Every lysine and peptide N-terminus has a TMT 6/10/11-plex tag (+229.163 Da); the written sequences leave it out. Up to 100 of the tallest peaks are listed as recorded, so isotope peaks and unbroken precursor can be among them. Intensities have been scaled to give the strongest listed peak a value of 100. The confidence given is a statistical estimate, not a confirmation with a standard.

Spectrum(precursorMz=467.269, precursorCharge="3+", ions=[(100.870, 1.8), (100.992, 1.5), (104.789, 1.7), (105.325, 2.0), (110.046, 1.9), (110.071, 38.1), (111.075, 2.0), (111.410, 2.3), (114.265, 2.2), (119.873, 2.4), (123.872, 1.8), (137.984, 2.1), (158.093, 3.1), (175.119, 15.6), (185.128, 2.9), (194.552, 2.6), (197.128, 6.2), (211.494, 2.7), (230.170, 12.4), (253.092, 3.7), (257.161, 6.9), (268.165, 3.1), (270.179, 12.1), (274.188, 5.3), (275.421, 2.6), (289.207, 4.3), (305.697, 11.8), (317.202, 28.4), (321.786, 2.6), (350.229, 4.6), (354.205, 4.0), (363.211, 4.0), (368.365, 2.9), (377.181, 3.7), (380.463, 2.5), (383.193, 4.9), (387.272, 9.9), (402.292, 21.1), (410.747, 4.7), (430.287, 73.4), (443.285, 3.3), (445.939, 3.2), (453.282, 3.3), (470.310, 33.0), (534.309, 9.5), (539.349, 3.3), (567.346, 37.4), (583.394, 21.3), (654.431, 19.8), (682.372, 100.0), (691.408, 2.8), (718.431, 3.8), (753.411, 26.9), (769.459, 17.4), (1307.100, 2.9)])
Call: SLHDAIM[+15.9949]IVR
Chance of being right: 0.99
Monoisotopic mass: 1398.7856 Da
Intensity explained: 82%
Cleavages seen: 9 of 9
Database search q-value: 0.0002
Residues whose order the peaks leave open: none
Marked peaks:
y1 +R	175.12
y2 +V	274.19
y3 +I	387.27
y4 +M[+15.9949]	534.31
y6 +AI	718.43
b1 +S	317.20
b2 +L	430.29
b3 +H	567.35
b4 +D	682.37
b5 +A	753.41
y1-NH3	158.09
y2-NH3	257.16
y4-CH4SO	470.31
y5-CH4SO	583.39
y6-CH4SO	654.43
y7-CH4SO	769.46
a1	289.21
a2	402.29
a3	539.35
prec-CH4SO(3+)	445.94
int. AI	185.13
int. HD	253.09
imm. H	110.07
intact tag	230.17
imm. H+i	111.08

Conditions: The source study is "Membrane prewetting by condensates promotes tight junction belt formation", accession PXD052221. The sample derives from Canis lupus familiaris. Experimental condition: strain: MDCK-II. Protease: trypsin. The spectra were recorded on Orbitrap Fusion Lumos.